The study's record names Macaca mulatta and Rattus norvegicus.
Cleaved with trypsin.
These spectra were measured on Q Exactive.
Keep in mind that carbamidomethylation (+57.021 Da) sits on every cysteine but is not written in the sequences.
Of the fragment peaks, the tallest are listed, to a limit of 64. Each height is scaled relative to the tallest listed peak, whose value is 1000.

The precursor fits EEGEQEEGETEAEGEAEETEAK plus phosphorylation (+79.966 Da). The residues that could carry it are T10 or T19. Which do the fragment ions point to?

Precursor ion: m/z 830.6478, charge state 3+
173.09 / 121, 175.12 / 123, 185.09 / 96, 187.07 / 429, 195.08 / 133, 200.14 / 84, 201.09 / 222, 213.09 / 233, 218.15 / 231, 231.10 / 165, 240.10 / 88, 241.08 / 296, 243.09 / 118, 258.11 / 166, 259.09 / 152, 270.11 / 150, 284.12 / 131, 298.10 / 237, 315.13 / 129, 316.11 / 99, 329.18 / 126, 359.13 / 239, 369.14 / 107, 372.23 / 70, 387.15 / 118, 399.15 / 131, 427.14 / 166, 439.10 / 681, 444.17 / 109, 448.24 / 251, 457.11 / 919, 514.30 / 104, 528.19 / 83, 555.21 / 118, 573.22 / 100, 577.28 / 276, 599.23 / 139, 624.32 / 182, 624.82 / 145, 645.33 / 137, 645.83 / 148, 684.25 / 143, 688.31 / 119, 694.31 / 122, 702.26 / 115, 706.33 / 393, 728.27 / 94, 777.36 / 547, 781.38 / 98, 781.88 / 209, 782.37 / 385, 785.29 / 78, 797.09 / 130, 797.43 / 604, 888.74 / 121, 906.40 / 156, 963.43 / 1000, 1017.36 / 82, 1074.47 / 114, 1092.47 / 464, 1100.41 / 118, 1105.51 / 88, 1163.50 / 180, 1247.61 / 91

T10 bears the modification, and the peptide is EEGEQEEGET(+79.97)EAEGEAEETEAK. The ions y7 at 777.36, y9 at 963.43 and y10 at 1092.47 fit T10 and not T19.

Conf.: high, 99%
Fragment ions: y2 at 218.15; y4 at 448.24; y5 at 577.28; y6 at 706.33; y7 at 777.36; y8 at 906.40; y9 at 963.43; y10 at 1092.47; y11 at 1163.50; b2 at 259.09; b3 at 316.11; b5 at 573.22; b6 at 702.26; b9 at 1017.36; y2-H2O at 200.14; y3-H2O at 329.18; y6-H2O at 688.31; y13-H2O++ at 728.27; b2-H2O at 241.08; b3-H2O at 298.10; b4-H2O at 427.14; b5-H2O at 555.21; b6-H2O at 684.25; b10-H3PO4 at 1100.41; a2 at 231.10; internal EA-CO at 173.09; internal EG at 187.07; internal EA at 201.09; internal EQ-H2O at 240.10; internal EQ at 258.11; internal GEQ at 315.13; internal EQE-H2O at 369.14; internal EQE at 387.15; internal EGEQ at 444.17